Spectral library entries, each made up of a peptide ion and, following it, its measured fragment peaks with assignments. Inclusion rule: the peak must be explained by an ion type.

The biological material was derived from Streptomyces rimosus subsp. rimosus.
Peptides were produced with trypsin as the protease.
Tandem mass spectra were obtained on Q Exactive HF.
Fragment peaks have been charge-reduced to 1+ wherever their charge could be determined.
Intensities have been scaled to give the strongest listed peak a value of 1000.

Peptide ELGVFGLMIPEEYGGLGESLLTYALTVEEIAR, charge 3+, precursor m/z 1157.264
MZ=246.157, intensity=108, id=y2
MZ=300.155, intensity=118, id=b3
MZ=356.145, intensity=79, id=internal PEE
MZ=359.241, intensity=107, id=y3
MZ=488.284, intensity=164, id=y4
MZ=528.282, intensity=75, id=b5-H2O
MZ=585.304, intensity=129, id=b6-H2O
MZ=617.328, intensity=292, id=y5
MZ=698.390, intensity=134, id=b7-H2O
MZ=716.397, intensity=406, id=b7
MZ=817.444, intensity=627, id=y7
MZ=829.437, intensity=123, id=b8-H2O
MZ=847.445, intensity=559, id=b8
MZ=930.528, intensity=550, id=y8
MZ=942.515, intensity=146, id=b9-H2O
MZ=960.532, intensity=709, id=b9
MZ=1164.629, intensity=717, id=y10
MZ=1265.677, intensity=1000, id=y11
MZ=1315.657, intensity=84, id=b12
MZ=1378.761, intensity=676, id=y12
MZ=1491.857, intensity=82, id=y13
MZ=1578.878, intensity=174, id=y14
MZ=1764.937, intensity=232, id=y16
MZ=2510.276, intensity=98, id=y23
Match probability: 98%